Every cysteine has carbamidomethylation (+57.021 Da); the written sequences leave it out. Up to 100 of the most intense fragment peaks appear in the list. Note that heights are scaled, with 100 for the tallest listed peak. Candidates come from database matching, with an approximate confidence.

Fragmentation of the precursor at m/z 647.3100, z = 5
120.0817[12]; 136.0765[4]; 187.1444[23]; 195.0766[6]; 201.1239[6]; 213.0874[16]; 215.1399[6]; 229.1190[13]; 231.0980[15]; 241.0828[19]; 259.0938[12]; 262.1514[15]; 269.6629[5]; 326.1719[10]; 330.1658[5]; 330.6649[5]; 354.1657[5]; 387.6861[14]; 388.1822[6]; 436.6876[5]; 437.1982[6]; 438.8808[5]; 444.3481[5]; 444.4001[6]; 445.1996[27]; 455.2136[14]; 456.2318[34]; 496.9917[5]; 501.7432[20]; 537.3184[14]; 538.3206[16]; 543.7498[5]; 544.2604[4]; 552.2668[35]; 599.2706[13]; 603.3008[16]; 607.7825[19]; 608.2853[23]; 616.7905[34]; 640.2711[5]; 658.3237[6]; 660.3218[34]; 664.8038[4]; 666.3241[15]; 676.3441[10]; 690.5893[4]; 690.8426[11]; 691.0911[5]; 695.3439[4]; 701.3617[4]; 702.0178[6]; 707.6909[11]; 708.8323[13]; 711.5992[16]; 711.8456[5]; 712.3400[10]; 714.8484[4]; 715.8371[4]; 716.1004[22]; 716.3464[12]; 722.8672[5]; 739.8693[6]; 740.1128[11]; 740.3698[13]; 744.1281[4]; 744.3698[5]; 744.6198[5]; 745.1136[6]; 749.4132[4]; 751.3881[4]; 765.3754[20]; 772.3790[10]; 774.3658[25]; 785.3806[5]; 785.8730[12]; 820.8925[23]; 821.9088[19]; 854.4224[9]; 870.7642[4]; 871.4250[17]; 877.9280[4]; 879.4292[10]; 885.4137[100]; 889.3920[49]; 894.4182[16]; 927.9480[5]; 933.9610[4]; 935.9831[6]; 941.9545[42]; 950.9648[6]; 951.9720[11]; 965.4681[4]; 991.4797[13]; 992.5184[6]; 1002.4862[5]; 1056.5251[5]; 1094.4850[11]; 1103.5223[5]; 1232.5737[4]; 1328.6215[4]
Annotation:
y2	262.1514
y4	456.2318
y5	603.3008
y6	660.3218
y6^2	330.6649
y7	774.3658
y7^2	387.6861
y8	889.3920
y8^2	445.1996
y9	1002.4862
y9^2	501.7432
y10	1103.5223
y10^2	552.2668
y11	1232.5737
y11^2	616.7905
y12^2	666.3241
y13^2	722.8672
b2	259.0938
b15^2	894.4182
b16^2	950.9648
y8-17^2	436.6876
y10-17^2	543.7498
y11-18^2	607.7825
y16-18^2	877.9280
b2-18	241.0828
b3-18	354.1657
b4-18	455.2136
b9-18	1094.4850
b11-18^2	664.8038
b13-18^2	785.3806
b13-17^2	785.8730
b14-18^2	820.8925
b15-18^2	885.4137
b16-18^2	941.9545
a2	231.0980
internal-IT-28	187.1444
internal-VE-28	201.1239
internal-IT	215.1399
internal-VE	229.1190
internal-VET	330.1658
internal-PHLQAE	676.3441
Imm-F	120.0817
y11-18^2+i	608.2853
Interpretation: EEITMEHLEPHLQAEIVETIDNGFGHSR as its M+1 isotope
How sure: 0.85
Alternatives: anything else (prob. 0.15)
Monoisotopic mass: 3230.5302 Da
Explained intensity: 62%
Protein match: Torsin-3A (TOR3A, Q9H497)
Position in protein: 295-322
Organism: Homo sapiens
Precursor neutral mass: 3231.514 Da (M+1 peak)

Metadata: In terms of species, the sample is from Homo sapiens. Digestion was done with trypsin. The spectra were recorded with HCD fragmentation.